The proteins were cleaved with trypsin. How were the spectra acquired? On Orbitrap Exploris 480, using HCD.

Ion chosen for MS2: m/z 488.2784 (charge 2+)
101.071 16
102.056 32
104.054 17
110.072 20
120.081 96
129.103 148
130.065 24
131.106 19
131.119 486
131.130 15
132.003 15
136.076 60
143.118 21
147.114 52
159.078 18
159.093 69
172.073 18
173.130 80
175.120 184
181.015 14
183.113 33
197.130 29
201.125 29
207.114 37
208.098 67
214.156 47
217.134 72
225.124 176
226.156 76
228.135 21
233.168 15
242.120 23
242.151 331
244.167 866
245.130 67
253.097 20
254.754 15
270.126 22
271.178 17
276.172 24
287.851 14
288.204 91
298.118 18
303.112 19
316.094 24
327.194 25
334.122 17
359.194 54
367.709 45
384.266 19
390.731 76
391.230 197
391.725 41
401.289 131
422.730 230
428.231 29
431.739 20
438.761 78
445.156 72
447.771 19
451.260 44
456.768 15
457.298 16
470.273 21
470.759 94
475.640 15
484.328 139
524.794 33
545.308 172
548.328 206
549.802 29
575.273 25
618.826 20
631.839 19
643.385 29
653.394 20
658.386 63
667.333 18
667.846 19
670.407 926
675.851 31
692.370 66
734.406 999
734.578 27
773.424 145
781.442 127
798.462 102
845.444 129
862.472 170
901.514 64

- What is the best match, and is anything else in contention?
  * LQWM(ox)LLR: secure

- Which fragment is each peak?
  Q immonium at 101.071, M immonium at 104.054, W immonium at 159.093, y1 at 175.120, a2 at 214.156, b2-NH3 at 225.124, b2 at 242.151, y2-NH3 at 271.178, y2 at 288.204, y5-NH3^2 at 359.194, y5^2 at 367.709, y3-NH3 at 384.266, y3 at 401.289, b3 at 428.231, y6^2 at 431.739, y4-CH4SO at 484.328, y4 at 548.328, b4 at 575.273, y5-CH4SO at 670.407, y5 at 734.406, y6-CH4SO at 798.462, y6-NH3 at 845.444, y6 at 862.472

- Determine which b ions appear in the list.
  b2, b3 and b4.

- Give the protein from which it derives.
  Helix_turn_helix multiple antibiotic resistance protein (DEACI_0875, A0A8S0VVY5), residues 36 to 42.

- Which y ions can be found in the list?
  y1, y2, y3, y4, y5 and y6.

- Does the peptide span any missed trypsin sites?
  The peptide contains none.